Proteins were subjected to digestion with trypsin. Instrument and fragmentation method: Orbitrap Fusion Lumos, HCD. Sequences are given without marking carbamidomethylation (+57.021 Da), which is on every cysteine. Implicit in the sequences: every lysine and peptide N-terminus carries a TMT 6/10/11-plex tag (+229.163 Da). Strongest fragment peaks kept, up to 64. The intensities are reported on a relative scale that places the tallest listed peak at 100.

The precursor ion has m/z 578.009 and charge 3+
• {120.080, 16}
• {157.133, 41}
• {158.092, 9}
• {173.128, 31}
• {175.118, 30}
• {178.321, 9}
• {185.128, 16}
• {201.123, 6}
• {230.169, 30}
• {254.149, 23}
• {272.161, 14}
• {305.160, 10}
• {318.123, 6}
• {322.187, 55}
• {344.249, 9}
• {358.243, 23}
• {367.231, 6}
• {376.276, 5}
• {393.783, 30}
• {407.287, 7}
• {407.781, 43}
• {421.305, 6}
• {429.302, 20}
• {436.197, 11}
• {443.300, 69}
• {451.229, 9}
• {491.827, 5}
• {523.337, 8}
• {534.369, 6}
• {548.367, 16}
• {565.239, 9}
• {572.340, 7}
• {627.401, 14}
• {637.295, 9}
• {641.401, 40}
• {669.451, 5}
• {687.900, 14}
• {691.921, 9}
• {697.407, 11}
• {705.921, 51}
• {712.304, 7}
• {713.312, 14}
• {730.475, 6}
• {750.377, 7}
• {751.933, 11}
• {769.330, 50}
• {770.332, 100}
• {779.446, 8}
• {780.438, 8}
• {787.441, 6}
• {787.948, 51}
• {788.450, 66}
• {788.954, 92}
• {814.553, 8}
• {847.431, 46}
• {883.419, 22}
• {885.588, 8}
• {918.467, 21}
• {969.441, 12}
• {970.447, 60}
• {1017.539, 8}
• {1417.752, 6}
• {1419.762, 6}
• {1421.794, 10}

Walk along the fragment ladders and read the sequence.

The precursor at m/z 578.009, charge 3+, has a neutral mass of 1731.005 Da.

y-ion series, C-terminus onward, starting at 19.018 (water plus a proton):
y1 175.118: +156.100 = R
y2 322.187: +147.069 = F
y3 451.229: +129.042 = E
y 637.295: +186.066 = a mass that would fit W, or A + D, or E + G
y 750.377: +113.082 = L/I
y 847.431: +97.054 = P
y 918.467: +71.036 = A
y 1017.539: +99.072 = V
From the final y ion to the whole peptide (MH+): 714.47 = a mass that would fit K(+229.16) + Q, after taking off the terminal +229.16

b fragments, read from the N-terminus, starting with one proton (1.007):
b 814.553: +813.546 = a gap of unknown composition
b 885.588: +71.035 = A

From these steps alone: <gap 714.47>VAPL<gap 186.066>EFR. L = Leu or Ile.

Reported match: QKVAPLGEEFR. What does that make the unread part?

(tmt)-QK(tmt) weighs 714.479, for the gap of 714.47.
GE weighs 186.064, for the gap of 186.066.
Peptide mass: 1731.008 Da (calculated).

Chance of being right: 0.99
Interpreted peaks:
120.080 → F immonium
158.092 → y1-NH3+
175.118 → y1+
230.169 → cleaved tag
305.160 → y2-NH3+
322.187 → y2+
358.243 → b2++
407.781 → b3++
443.300 → b4++
451.229 → y3+
491.827 → b5++
548.367 → b6++
637.295 → y5+
641.401 → b8++
687.900 → y10++
697.407 → b9-NH3++
705.921 → b9++
750.377 → y6+
814.553 → b3+
847.431 → y7+
885.588 → b4+
918.467 → y8+
1017.539 → y9+